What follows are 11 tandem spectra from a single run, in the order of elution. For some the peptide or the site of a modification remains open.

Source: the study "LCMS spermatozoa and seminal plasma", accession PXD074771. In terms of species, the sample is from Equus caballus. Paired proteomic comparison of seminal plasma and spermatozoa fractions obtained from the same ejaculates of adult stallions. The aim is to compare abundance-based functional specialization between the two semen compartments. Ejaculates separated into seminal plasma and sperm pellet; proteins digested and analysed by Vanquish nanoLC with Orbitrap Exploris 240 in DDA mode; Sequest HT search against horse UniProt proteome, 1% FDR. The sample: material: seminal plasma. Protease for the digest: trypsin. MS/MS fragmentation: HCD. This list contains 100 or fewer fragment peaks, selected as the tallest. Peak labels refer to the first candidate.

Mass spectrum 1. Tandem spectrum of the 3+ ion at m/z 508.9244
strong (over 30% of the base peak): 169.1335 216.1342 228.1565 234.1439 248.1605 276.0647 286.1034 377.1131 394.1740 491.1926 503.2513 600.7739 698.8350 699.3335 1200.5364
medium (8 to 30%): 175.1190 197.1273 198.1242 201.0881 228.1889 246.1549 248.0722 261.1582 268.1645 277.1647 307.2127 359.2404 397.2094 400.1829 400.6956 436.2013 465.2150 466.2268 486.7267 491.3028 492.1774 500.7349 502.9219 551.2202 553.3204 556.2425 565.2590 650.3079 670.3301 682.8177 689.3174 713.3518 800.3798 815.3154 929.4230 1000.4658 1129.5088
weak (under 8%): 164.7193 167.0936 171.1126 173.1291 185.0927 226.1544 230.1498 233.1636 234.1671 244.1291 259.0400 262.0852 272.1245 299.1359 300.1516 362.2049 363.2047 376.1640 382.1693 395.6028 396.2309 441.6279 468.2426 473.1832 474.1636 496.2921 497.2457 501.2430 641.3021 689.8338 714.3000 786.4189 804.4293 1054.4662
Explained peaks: y1 at 175.1190, b2 at 226.1544, y2 at 246.1549, int PVA at 268.1645, int AEA at 272.1245, y4^2+ at 277.1647, b3-18 at 307.2127, y3 at 359.2404, int ESC[+57.0215] at 377.1131, int PVAE at 397.2094, y6^2+ at 400.6956, y7^2+ at 465.2150, y12^3+ at 466.2268, int PVAEA at 468.2426, b9^2+ at 486.7267, y8^2+ at 500.7349, parent-18^3+ at 502.9219, parent-17^3+ at 503.2513, y4 at 553.3204, y9^2+ at 565.2590, y10^2+ at 600.7739, y11-18^2+ at 641.3021, y11^2+ at 650.3079, y12-18^2+ at 689.8338, y12^2+ at 698.8350, y12^2+ isotope at 699.3335, y5 at 713.3518, y6 at 800.3798, y7 at 929.4230, y8 at 1000.4658, y9 at 1129.5088, y10 at 1200.5364
Candidate: KPVAEAESC[+57.0215]H[+57.0215]LAR, 90%
Modifications: carbamidomethylation on C9 and carbamidomethylation on H10 | Calculated mass: 1523.7515 Da | Explained intensity: 41% | Backbone bonds with an ion: 12 of 12 | Stretches of unproven order: none

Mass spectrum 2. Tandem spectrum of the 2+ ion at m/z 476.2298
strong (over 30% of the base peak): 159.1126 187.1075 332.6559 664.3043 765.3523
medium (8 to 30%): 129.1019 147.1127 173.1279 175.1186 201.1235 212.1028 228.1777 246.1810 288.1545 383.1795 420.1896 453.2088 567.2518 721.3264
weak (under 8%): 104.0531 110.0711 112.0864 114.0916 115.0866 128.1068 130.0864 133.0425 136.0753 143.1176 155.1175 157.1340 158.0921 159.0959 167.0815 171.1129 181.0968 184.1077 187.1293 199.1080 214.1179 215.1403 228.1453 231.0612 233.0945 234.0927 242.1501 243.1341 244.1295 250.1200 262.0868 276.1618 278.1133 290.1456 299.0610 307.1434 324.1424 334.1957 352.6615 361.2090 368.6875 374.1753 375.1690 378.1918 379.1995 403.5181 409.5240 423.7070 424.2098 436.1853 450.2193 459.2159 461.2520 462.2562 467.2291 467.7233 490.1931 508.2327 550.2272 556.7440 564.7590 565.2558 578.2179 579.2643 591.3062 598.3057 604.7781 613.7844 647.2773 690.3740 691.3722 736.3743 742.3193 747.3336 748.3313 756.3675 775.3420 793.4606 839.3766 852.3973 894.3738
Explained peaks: imm. R-17 at 112.0864, imm. Y at 136.0753, y1-17 at 158.0921, a2 at 159.1126, int TP-28 at 171.1129, int VT-28 at 173.1279, y1 at 175.1186, int TP-18 at 181.0968, int PN-28 at 184.1077, b2 at 187.1075, int TP at 199.1080, int VT at 201.1235, int PN at 212.1028, int NY-28 at 250.1200, int NY at 278.1133, b3 at 288.1545, y2 at 290.1456, y5-17^2+ at 324.1424, y5^2+ at 332.6559, y6-18^2+ at 374.1753, int PNY at 375.1690, y6^2+ at 383.1795, y7-18^2+ at 423.7070, y7-18^2+ isotope at 424.2098, y3-17 at 436.1853, y3 at 453.2088, parent-18^2+ at 467.2291, int PNYD at 490.1931, y4-17 at 550.2272, y4 at 567.2518, y5-17 at 647.2773, y5 at 664.3043, y6-17 at 748.3313, y6 at 765.3523
Candidate: SVTPNYDR, 99%
Modifications: none | Calculated mass: 950.4458 Da | Explained intensity: 71% | Backbone bonds with an ion: 6 of 7 | Stretches of unproven order: S1-V2

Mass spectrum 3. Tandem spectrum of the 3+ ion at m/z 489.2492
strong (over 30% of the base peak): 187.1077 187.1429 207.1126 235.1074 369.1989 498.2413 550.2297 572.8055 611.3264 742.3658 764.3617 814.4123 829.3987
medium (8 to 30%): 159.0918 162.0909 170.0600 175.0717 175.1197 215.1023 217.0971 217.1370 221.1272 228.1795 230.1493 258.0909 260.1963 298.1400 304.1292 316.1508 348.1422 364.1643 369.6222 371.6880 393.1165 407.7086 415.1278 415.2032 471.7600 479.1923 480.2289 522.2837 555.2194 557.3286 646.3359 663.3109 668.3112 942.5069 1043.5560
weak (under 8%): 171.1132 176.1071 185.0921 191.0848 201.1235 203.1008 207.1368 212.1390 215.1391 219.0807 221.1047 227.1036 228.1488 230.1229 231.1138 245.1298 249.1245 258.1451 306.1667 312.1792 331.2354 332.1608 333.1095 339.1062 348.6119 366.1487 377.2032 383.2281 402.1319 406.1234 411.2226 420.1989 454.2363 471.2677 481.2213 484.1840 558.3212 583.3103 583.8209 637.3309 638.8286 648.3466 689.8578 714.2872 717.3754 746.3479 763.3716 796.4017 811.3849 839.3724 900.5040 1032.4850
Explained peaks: b2 at 175.0717, y2 at 260.1963, int PEA at 298.1400, b3-18 at 304.1292, y3 at 331.2354, y7^2+ at 407.7086, int PEAI at 411.2226, y8^2+ at 471.7600, int PC[+57.0215]PE at 484.1840, y9^2+ at 522.2837, int PC[+57.0215]PEA at 555.2194, y5 at 557.3286, y10^2+ at 572.8055, y11-18^2+ at 637.3309, y11^2+ at 646.3359, int PC[+57.0215]PEAI at 668.3112, y12^2+ at 689.8578, y7-18 at 796.4017, y7 at 814.4123, y8 at 942.5069, y9 at 1043.5560
Candidate: SSFTTKPC[+57.0215]PEAIK, 99%
Modifications: carbamidomethylation on C8 | Calculated mass: 1464.7283 Da | Explained intensity: 23% | Backbone bonds with an ion: 9 of 12 | Stretches of unproven order: P7-C8, P9-E10, I12-K13

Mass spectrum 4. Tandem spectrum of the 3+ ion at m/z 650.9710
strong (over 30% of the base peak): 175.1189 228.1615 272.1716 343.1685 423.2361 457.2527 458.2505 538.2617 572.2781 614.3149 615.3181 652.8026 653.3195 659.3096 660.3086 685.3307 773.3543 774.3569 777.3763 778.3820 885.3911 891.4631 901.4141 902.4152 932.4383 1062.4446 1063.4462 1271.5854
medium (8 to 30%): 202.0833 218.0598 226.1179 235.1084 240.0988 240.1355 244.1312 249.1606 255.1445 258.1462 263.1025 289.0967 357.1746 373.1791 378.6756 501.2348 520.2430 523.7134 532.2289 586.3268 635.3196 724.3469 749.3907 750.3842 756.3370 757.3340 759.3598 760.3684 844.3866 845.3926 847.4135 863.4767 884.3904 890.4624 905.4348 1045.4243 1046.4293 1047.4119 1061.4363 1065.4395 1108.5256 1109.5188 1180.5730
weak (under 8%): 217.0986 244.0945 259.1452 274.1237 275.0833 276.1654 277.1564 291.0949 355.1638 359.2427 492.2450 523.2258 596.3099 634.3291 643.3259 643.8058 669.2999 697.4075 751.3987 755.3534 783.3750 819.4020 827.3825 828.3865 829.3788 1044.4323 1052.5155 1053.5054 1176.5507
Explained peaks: y1 at 175.1189, b2-18 at 240.1355, int DAG at 244.0945, y2-17 at 255.1445, b2 at 258.1462, y2 at 272.1716, int C[+57.0215]GA at 289.0967, b3-18 at 355.1638, int DAGL at 357.1746, y4 at 457.2527, b5 at 501.2348, y5 at 572.2781, b6-18 at 596.3099, b6 at 614.3149, y6 at 659.3096, y12^2+ at 669.2999, b7-18 at 759.3598, y7 at 773.3543, b7 at 777.3763, y8 at 844.3866, y9-17 at 884.3904, b8 at 890.4624, y9 at 901.4141, y10 at 1061.4363
Candidate: KEDAGLYLC[+57.0215]GANSDGQPR, 75%; else something else, 25%

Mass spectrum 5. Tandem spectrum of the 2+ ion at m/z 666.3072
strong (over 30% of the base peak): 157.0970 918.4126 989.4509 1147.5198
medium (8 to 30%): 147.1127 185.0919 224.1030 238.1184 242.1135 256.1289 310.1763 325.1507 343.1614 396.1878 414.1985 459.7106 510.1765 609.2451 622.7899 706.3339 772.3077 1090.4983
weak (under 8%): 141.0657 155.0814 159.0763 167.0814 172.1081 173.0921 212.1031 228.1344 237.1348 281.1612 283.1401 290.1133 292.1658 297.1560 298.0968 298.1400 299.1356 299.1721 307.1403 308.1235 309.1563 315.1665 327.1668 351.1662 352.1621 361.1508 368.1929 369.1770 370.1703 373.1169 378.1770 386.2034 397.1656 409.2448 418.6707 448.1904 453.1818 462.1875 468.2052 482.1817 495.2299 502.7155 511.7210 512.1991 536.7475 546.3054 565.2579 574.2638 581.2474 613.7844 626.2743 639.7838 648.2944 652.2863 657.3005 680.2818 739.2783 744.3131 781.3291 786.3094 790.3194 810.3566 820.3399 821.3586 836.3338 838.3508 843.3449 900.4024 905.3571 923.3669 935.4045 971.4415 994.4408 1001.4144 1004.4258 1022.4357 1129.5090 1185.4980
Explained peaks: int GT-18 at 141.0657, y1 at 147.1127, int PG at 155.0814, a2 at 157.0970, int GT at 159.0763, b2-18 at 167.0814, int TA at 173.0921, b2 at 185.0919, b3-18 at 224.1030, int HV at 237.1348, int PGT-18 at 238.1184, b3 at 242.1135, int PGT at 256.1289, y2-18 at 292.1658, int C[+57.0215]H at 298.0968, y2 at 310.1763, a4 at 315.1665, b4-18 at 325.1507, int PGTA at 327.1668, b4 at 343.1614, int PDC[+57.0215] at 373.1169, a5 at 386.2034, b5-18 at 396.1878, int C[+57.0215]HV at 397.1656, y3 at 409.2448, b5 at 414.1985, b9-18^2+ at 453.1818, y7^2+ at 459.7106, b9^2+ at 462.1875, y8^2+ at 495.2299, b10-18^2+ at 502.7155, int PDC[+57.0215]H at 510.1765, b10^2+ at 511.7210, y9-18^2+ at 536.7475, y4 at 546.3054, y10-18^2+ at 565.2579, y10^2+ at 574.2638, int PDC[+57.0215]HV at 609.2451, y11-18^2+ at 613.7844, y11^2+ at 622.7899, b7 at 626.2743, parent-18^2+ at 657.3005, y5 at 706.3339, int PDC[+57.0215]HVY at 772.3077, b8 at 786.3094, y6 at 821.3586, y7-18 at 900.4024, b9-18 at 905.3571, y7 at 918.4126, b9 at 923.3669, y8-18 at 971.4415, y8 at 989.4509, a10 at 994.4408, b10-18 at 1004.4258, b10 at 1022.4357, y9 at 1090.4983, y10-18 at 1129.5090, y10 at 1147.5198, b11 at 1185.4980
Candidate: SPGTAPDC[+57.0215]HVYK, 99%
Modifications: carbamidomethylation on C8 | Calculated mass: 1330.5976 Da | Explained intensity: 83% | Backbone bonds with an ion: 11 of 11 | Stretches of unproven order: none

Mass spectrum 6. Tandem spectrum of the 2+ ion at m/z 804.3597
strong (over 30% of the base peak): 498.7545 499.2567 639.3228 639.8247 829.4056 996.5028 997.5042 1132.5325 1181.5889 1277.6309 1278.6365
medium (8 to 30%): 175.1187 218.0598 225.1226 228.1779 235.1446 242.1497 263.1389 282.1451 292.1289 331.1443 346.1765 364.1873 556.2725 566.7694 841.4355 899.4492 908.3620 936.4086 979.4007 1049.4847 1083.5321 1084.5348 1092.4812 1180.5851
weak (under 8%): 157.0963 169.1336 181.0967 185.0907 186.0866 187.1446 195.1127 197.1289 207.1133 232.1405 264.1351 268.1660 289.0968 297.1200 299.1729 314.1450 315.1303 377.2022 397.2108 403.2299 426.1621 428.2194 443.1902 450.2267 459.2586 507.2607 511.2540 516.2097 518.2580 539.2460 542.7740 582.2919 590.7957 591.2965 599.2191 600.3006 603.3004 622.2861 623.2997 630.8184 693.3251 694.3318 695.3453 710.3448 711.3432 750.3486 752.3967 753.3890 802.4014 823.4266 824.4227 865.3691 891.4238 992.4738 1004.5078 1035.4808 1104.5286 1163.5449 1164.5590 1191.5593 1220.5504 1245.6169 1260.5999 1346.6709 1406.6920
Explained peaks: y1 at 175.1187, b2 at 218.0598, b3 at 331.1443, y3 at 403.2299, y4 at 518.2580, b7-17 at 599.2191, y7 at 829.4056, y8 at 992.4738, y9 at 1049.4847, y10 at 1163.5449, y11 at 1220.5504
Candidate: C[+57.0215]GLGGNGYPVDDIDR, 90%
Modifications: carbamidomethylation on C1 | Calculated mass: 1606.7046 Da | Explained intensity: 9% | Backbone bonds with an ion: 10 of 14 | Stretches of unproven order: C1-G2, P9-D11, I13-D14

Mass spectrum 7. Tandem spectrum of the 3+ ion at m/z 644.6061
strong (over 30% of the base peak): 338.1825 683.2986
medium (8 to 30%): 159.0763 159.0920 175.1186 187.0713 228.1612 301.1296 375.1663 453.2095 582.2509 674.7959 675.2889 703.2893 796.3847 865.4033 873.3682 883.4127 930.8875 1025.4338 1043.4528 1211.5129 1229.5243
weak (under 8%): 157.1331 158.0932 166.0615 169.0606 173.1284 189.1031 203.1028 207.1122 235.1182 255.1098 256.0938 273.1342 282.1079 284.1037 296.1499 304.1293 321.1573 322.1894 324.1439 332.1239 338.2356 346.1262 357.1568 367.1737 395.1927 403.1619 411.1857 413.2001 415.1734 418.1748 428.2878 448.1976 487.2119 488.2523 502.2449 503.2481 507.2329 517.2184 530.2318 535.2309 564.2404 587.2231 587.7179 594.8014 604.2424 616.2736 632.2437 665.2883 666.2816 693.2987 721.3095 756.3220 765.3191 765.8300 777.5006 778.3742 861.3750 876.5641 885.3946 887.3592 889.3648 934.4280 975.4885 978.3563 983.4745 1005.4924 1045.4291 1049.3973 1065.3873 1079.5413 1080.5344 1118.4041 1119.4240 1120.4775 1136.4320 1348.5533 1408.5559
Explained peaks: y1-17 at 158.0932, a2 at 159.0763, imm. W at 159.0920, b2-18 at 169.0606, y1 at 175.1186, b2 at 187.0713, b3-18 at 256.0938, int YH-28 at 273.1342, int HW-28 at 296.1499, int YH at 301.1296, y2-17 at 321.1573, int HW at 324.1439, y2 at 338.1825, int TED at 346.1262, b4-18 at 403.1619, int S[-18.0106]LTE at 413.2001, int FYH at 448.1976, y3 at 453.2095, int YHW at 487.2119, int SFYH at 535.2309, y4-18 at 564.2404, y4 at 582.2509, y5-18 at 665.2883, y10^2+ at 674.7959, y5 at 683.2986, b6-18 at 703.2893, y11^2+ at 756.3220, y6-18 at 778.3742, y6 at 796.3847, y7 at 865.4033, y13^2+ at 873.3682, b7-18 at 889.3648, y14^2+ at 930.8875, y8 at 1025.4338, b8-18 at 1049.3973, b9-18 at 1118.4041, b9 at 1136.4320, y9 at 1211.5129
Candidate: ADSFYHWC[+57.0215]S[-18.0106]LTEDYR, 15%; else ADS[-18.0106]FYHWC[+57.0215]SLTEDYR, 10%; else something else, 75%

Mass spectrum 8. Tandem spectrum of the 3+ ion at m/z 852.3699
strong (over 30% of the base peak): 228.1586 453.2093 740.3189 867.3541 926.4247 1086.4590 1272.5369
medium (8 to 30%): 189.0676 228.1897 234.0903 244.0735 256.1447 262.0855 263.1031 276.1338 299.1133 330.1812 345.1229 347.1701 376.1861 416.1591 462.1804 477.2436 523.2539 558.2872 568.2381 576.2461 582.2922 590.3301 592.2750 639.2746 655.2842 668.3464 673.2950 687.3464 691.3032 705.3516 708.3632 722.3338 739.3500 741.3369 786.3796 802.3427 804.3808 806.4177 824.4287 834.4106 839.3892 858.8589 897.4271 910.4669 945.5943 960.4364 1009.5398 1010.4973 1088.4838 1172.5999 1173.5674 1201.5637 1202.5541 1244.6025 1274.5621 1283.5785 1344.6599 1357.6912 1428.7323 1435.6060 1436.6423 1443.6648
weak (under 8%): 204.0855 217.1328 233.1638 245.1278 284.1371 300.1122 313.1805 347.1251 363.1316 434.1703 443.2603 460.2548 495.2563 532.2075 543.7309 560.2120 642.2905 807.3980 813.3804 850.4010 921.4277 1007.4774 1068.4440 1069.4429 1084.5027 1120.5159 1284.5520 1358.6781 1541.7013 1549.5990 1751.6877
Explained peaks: a2 at 234.0903, b2-18 at 244.0735, b2 at 262.0855, b3-18 at 345.1229, b3 at 363.1316, b4-18 at 416.1591, b4 at 434.1703, y3 at 453.2093, y9^2+ at 543.7309, b6-18 at 560.2120, y4 at 568.2381, y5 at 639.2746, b7-18 at 673.2950, b7 at 691.3032, y6 at 740.3189, b8-18 at 786.3796, b8 at 804.3808, y7 at 839.3892, y13-18^2+ at 867.3541, y8 at 926.4247, y9-18 at 1068.4440, y9-17 at 1069.4429, y9 at 1086.4590, y18-17^2+ at 1088.4838, b10 at 1120.5159, y10 at 1272.5369, b11 at 1283.5785, y11 at 1435.6060, y13 at 1751.6877
Candidate: C[+57.0215]TTAGSLLW[+15.9949]NYWC[+57.0215]SVTADYDR, 75%; else something else, 25%

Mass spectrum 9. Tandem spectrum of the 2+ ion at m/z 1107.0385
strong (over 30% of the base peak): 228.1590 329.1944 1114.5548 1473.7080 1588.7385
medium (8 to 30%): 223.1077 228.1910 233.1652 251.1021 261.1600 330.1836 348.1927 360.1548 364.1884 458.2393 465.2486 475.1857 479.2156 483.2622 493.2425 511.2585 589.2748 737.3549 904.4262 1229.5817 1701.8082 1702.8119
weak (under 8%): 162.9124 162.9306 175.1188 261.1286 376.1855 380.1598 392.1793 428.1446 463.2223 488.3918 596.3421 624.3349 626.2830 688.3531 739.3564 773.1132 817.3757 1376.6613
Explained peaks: y1 at 175.1188, int SY-28 at 223.1077, a2 at 233.1652, int SY at 251.1021, b2 at 261.1600, y3 at 329.1944, b3-18 at 330.1836, b3 at 348.1927, int DPF at 360.1548, int SYI at 364.1884, int YID at 392.1793, y4 at 458.2393, int DPFD at 475.1857, int SYID at 479.2156, a4 at 483.2622, b4-18 at 493.2425, b4 at 511.2585, y5 at 589.2748, a5 at 596.3421, b5 at 624.3349, y6 at 688.3531, y13^2+ at 737.3549, b6 at 739.3564, y7 at 817.3757, y8 at 904.4262, y10 at 1114.5548, y11 at 1229.5817, y12 at 1376.6613, y13 at 1473.7080, y14 at 1588.7385, y15 at 1701.8082, y15 isotope at 1702.8119
Candidate: LFSYIDPFDPLSEVMEPGR selected as M+1, 99%
Modifications: none | Calculated mass: 2211.0558 Da | Explained intensity: 77% | Backbone bonds with an ion: 15 of 18 | Stretches of unproven order: L1-F2, P10-L11, P17-G18

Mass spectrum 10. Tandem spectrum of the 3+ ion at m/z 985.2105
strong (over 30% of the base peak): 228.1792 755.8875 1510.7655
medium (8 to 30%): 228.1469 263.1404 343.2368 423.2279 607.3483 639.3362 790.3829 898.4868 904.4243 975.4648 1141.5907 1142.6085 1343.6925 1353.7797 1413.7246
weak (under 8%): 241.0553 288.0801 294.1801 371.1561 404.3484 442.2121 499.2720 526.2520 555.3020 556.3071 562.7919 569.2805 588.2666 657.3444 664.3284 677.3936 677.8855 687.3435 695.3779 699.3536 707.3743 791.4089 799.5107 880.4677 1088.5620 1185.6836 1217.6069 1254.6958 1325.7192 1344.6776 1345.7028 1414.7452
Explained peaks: y3 at 343.2368, b4 at 499.2720, y12^2+ at 677.3936, b12 at 1141.5907, y10 at 1185.6836, b13 at 1254.6958, b14 at 1325.7192, y12 at 1353.7797
Candidate: FHTISLASLGGGLAC[+57.0215]LPAC[+57.0215]LITELLPVK selected as M+2, 85%; else something else, 15%
Modifications: carbamidomethylation on C15 and carbamidomethylation on C19 | Calculated mass: 2950.6024 Da | Explained intensity: 13% | Backbone bonds with an ion: 7 of 27 | Stretches of unproven order: F1-I4, S5-G12, C15-L16, P17-A18, C19-L25, P26-K28

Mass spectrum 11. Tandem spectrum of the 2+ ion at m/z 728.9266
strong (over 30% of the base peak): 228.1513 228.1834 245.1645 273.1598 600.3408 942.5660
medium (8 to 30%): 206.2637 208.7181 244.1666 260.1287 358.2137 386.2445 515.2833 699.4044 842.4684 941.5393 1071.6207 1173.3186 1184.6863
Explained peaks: y2 at 244.1666, a2 at 245.1645, b2 at 273.1598, int PLF at 358.2137, b3 at 386.2445, b4 at 515.2833, int PLFLE at 600.3408, int PLFLEV at 699.4044, y8 at 942.5660, y9 at 1071.6207, y10 at 1184.6863
Candidate: [+26.0157]-VFLEPLFLEVPK, 35%; else something else, 65%